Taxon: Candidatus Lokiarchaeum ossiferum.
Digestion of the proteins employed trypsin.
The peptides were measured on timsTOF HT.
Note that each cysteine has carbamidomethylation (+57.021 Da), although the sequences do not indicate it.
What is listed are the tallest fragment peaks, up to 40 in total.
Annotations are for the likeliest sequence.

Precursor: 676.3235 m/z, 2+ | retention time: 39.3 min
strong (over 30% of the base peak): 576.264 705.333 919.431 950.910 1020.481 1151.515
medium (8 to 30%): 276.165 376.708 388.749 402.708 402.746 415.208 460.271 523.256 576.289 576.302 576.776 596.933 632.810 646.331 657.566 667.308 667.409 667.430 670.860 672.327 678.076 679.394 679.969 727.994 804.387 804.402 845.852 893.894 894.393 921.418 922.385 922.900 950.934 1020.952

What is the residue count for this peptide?
Residues: 11.

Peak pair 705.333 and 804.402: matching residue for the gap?
The spacing comes out at 99.069. That corresponds to valine (V), residue mass 99.068.

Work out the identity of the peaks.
ion	m/z
y(2) +TR	276.165
y(4) +HY	576.289
y(5) +E	705.333
y(6) +V	804.402
y(6)²⁺	402.708
y(7) +D	919.431
y(8) +T	1020.481
y(9) +M	1151.515
y(9)²⁺	576.264
y(10)²⁺ +I	632.810
b(4)-H2O	415.208
prec-H2O²⁺	667.308

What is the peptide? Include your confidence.
SIMTDVEHYTR, firm, 99%

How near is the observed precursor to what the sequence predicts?
That is an error of +6.4 ppm, since the calculated m/z is 676.3192.